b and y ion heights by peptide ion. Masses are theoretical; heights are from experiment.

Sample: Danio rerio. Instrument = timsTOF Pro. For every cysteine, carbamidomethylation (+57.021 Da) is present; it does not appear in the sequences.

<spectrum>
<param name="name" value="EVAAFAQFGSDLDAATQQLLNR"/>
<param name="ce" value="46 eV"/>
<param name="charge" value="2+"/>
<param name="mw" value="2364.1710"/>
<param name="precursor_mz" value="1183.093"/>
<mz>289.162 300.155 371.193 402.246 515.330 518.261 589.298 643.389 717.357 771.447 864.425 872.495 921.446 943.532 1008.479 1014.569 1123.505 1129.596 1236.589 1242.680 1351.616 1357.707 1422.654 1501.760 1648.829</mz>
<RelativeIntensity>501 211 409 999 333 38 599 430 266 434 464 873 76 236 177 97 118 122 190 118 84 38 160 105 38</RelativeIntensity>
<assignment>"y2" "b3" "b4" "y3" "y4" "b5" "b6" "y5" "b7" "y6" "b8" "y7" "b9" "y8" "b10" "y9" "b11" "y10" "b12" "y11" "b13" "y12" "b14" "y14" "y15"</assignment>
</spectrum>

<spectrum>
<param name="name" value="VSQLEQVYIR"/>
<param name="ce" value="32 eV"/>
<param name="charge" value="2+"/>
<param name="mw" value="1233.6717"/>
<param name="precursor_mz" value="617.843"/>
<mz>288.203 315.166 428.250 451.266 550.335 557.293 678.393 807.436 920.520 1048.579 1135.611</mz>
<RelativeIntensity>674 465 999 720 755 116 581 256 987 337 627</RelativeIntensity>
<assignment>"y2" "b3" "b4" "y3" "y4" "b5" "y5" "y6" "y7" "y8" "y9"</assignment>
</spectrum>

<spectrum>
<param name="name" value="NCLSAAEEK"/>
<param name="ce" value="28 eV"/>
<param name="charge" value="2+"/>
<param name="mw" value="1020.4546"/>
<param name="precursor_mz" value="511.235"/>
<mz>275.081 276.155 388.165 405.198 476.235 547.272 617.271 634.304 747.388 907.419</mz>
<RelativeIntensity>999 625 981 547 252 565 313 573 869 408</RelativeIntensity>
<assignment>"b2" "y2" "b3" "y3" "y4" "y5" "b6" "y6" "y7" "y8"</assignment>
</spectrum>

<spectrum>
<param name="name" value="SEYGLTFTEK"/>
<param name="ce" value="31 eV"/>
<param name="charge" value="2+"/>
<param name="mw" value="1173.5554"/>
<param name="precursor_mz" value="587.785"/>
<mz>217.082 276.155 377.203 380.145 437.167 524.271 550.251 625.319 651.298 738.403 795.425 958.488</mz>
<RelativeIntensity>846 624 638 333 125 305 361 999 666 430 305 680</RelativeIntensity>
<assignment>"b2" "y2" "y3" "b3" "b4" "y4" "b5" "y5" "b6" "y6" "y7" "y8"</assignment>
</spectrum>

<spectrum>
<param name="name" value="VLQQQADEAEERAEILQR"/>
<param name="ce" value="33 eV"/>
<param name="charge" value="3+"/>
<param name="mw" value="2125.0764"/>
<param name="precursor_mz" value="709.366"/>
<mz>152.092 213.160 303.178 341.218 416.262 443.267 469.277 507.788 529.346 572.309 597.336 607.828 658.388 668.373 672.349 729.425 729.863 765.381 829.411 855.918 893.440 957.469 976.490 1014.011</mz>
<RelativeIntensity>61 299 68 326 217 163 428 999 231 415 320 591 394 102 387 156 455 489 632 136 843 666 75 374</RelativeIntensity>
<assignment>"y2^2" "b2" "y2" "b3" "y3" "y7^2" "b4" "y8^2" "y4" "y9^2" "b5" "y10^2" "y5" "b6" "y11^2" "y6" "y12^2" "y13^2" "y14^2" "b15^2" "y15^2" "y16^2" "b17^2" "y17^2"</assignment>
</spectrum>

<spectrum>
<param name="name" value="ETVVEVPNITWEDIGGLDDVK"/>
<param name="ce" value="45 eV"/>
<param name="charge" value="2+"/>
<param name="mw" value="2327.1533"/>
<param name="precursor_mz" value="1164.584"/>
<mz>231.098 246.181 330.166 361.208 429.234 476.235 558.277 589.319 646.341 657.345 703.362 754.398 816.446 868.441 931.473 981.525 1060.516 1082.573 1246.595 1268.652 1347.643 1460.727 1512.722 1671.822</mz>
<RelativeIntensity>104 58 85 92 258 158 733 56 137 999 248 129 83 85 146 77 71 102 44 46 62 21 40 21</RelativeIntensity>
<assignment>"b2" "y2" "b3" "y3" "b4" "y4" "b5" "y5" "y6" "b6" "y7" "b7" "y8" "b8" "y9" "b9" "y10" "b10" "y11" "b11" "y12" "y13" "b13" "y15"</assignment>
</spectrum>

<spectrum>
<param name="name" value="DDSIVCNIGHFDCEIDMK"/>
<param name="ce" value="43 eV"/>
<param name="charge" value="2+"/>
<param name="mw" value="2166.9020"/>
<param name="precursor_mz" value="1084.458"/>
<mz>278.153 393.180 506.264 530.246 635.307 690.276 795.338 910.365 917.403 1111.484</mz>
<RelativeIntensity>646 118 999 353 247 282 141 212 364 223</RelativeIntensity>
<assignment>"y2" "y3" "y4" "b5" "y5" "b6" "y6" "y7" "b8" "b10"</assignment>
</spectrum>

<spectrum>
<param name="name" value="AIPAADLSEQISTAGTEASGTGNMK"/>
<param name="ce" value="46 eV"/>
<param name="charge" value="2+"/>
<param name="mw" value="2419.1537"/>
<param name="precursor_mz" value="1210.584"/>
<mz>278.153 282.181 353.218 392.196 424.255 449.218 539.282 550.265 607.287 652.366 694.319 739.398 765.356 868.441 894.399 996.500 1052.468 1109.584 1123.505 1196.616 1224.552 1297.663 1311.584 1368.701 1425.722</mz>
<RelativeIntensity>460 619 839 440 519 999 380 579 220 859 340 639 420 879 180 460 619 719 579 440 739 480 480 679 939</RelativeIntensity>
<assignment>"y2" "b3" "b4" "y3" "b5" "y4" "b6" "y5" "y6" "b7" "y7" "b8" "y8" "b9" "y9" "b10" "y11" "b11" "y12" "b12" "y13" "b13" "y14" "b14" "b15"</assignment>
</spectrum>

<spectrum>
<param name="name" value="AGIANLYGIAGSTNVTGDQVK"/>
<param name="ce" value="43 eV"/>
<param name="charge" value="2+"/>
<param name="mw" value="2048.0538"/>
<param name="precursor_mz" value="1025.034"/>
<mz>242.150 246.181 313.187 374.240 427.230 489.267 540.314 546.288 647.336 703.377 746.404 760.399 860.447 873.483 944.520 961.495 1001.541 1048.527 1088.573 1105.548 1176.585 1303.664 1346.691</mz>
<RelativeIntensity>599 166 999 549 882 383 782 682 466 649 733 216 150 366 466 216 483 549 183 766 366 150 666</RelativeIntensity>
<assignment>"b3" "y2" "b4" "y3" "b5" "y4" "b6" "y5" "y6" "b7" "y7" "b8" "y8" "b9" "b10" "y9" "b11" "y10" "b12" "y11" "y12" "b14" "y14"</assignment>
</spectrum>

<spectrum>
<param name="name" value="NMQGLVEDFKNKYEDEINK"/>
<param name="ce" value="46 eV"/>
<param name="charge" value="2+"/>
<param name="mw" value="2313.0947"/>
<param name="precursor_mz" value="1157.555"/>
<mz>246.091 261.156 374.149 374.240 431.171 503.282 544.255 618.309 643.323 772.366 887.393 910.415 1034.461 1038.510 1280.648</mz>
<RelativeIntensity>823 338 397 779 999 646 720 632 543 617 705 367 441 602 455</RelativeIntensity>
<assignment>"b2" "y2" "b3" "y3" "b4" "y4" "b5" "y5" "b6" "b7" "b8" "y7" "b9" "y8" "y10"</assignment>
</spectrum>

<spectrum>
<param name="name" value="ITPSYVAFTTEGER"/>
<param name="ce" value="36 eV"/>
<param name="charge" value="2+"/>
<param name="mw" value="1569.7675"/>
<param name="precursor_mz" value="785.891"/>
<mz>399.224 490.226 562.287 591.273 661.356 692.321 732.393 839.389 910.427 1009.495 1081.556 1172.558 1356.643</mz>
<RelativeIntensity>241 379 494 103 425 344 149 999 241 115 115 344 253</RelativeIntensity>
<assignment>"b4" "y4" "b5" "y5" "b6" "y6" "b7" "y7" "y8" "y9" "b10" "y10" "y12"</assignment>
</spectrum>

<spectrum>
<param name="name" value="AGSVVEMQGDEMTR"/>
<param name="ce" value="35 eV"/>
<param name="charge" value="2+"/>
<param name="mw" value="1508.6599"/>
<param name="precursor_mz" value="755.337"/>
<mz>216.098 276.167 315.166 407.207 414.235 536.250 543.277 651.277 674.318 708.298 802.376 836.357 859.398 967.397 1096.440 1103.467 1195.508 1294.577 1381.609</mz>
<RelativeIntensity>74 165 999 438 438 355 281 99 553 479 322 297 91 537 396 182 182 149 190</RelativeIntensity>
<assignment>"b3" "y2" "b4" "y3" "b5" "y4" "b6" "y5" "b7" "y6" "b8" "y7" "b9" "y8" "y9" "b11" "y10" "y11" "y12"</assignment>
</spectrum>

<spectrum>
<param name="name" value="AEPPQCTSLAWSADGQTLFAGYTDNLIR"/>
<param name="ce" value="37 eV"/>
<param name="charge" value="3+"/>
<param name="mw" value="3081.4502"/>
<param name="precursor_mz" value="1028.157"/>
<mz>401.287 523.251 585.301 630.357 692.367 731.405 784.329 921.455 951.489 1014.495 1022.527 1050.013 1055.483 1169.595</mz>
<RelativeIntensity>300 585 828 328 999 171 285 685 699 542 428 699 128 328</RelativeIntensity>
<assignment>"y3" "b5" "y10^2" "y5" "y12^2" "y6" "b7" "y17^2" "y8" "y18^2" "y9" "y19^2" "b10" "y10"</assignment>
</spectrum>